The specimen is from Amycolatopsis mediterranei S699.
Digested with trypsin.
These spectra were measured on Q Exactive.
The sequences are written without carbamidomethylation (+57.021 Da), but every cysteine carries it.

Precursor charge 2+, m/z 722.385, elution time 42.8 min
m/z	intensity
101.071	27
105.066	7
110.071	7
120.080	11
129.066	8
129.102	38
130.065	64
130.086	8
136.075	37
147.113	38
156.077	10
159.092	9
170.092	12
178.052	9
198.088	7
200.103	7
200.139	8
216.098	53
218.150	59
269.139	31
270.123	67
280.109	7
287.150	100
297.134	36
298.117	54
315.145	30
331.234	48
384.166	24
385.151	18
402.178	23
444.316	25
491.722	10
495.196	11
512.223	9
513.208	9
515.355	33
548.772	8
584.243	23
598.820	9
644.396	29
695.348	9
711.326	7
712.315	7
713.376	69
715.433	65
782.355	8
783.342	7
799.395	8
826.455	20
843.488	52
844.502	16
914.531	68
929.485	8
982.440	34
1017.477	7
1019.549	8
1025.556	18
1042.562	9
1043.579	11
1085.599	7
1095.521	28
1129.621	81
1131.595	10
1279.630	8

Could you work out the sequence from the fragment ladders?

Charge 2+ and m/z 722.385 put the neutral mass of the precursor at 1442.755 Da.

From a start of water plus a proton (19.018), the y ions read from the C-terminal end:
y1 147.113: +128.095 = K
y2 218.150: +71.037 = A
y3 331.234: +113.084 = L/I
y4 444.316: +113.082 = L/I
y5 515.355: +71.039 = A
y6 644.396: +129.041 = E
y7 715.433: +71.037 = A
y8 843.488: +128.055 = Q
y9 914.531: +71.043 = A
y11 1129.621: +215.090 = a gap that fits N + T, or Q + S (order open)
The last y ion falls 314.14 short of MH+, which corresponds to a gap that fits Q + W (order open)

The b-ion series, read from the N-terminus, with a start of 1.007 (one proton):
b2 315.145: +314.138 = a gap that fits Q + W (order open)
b3 402.178: +87.033 = S

Between the cleavages of b 402.178 and y 914.531, by the precursor mass: 128.06 = Q

The steps fix (314.138 Da)SQAQAEALLAK, where a mass stands for residues that they leave open. L is written for L/I.

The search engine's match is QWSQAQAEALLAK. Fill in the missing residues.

QW accounts for the 314.138 gap (calc. 314.138).
Calculated mass 1442.752 Da; observed 1442.755 Da.

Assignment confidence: 99%
Peaks accounted for: a_1 = 101.071; y_1-H2O = 129.102; y_1-NH3 = 130.086; y_1 = 147.113; Imm-W = 159.092; int(SQ-H2O) = 198.088; int(QA) = 200.103; y_2-H2O = 200.139; int(SQ) = 216.098; y_2 = 218.150; a_2 = 287.150; b_2-H2O = 297.134; b_2-NH3 = 298.117; b_2 = 315.145; y_3 = 331.234; b_3-H2O = 384.166; b_3-NH3 = 385.151; b_3 = 402.178; y_4 = 444.316; b_4-H2O = 512.223; b_4-NH3 = 513.208; y_5 = 515.355; b_5-NH3 = 584.243; y_6 = 644.396; b_6-H2O = 711.326; prec-H2O++ = 713.376; y_7 = 715.433; b_7-H2O = 782.355; b_7-NH3 = 783.342; y_8 = 843.488; y_9 = 914.531; b_9-H2O = 982.440; y_10-NH3 = 1025.556; b_10-H2O = 1095.521; y_11 = 1129.621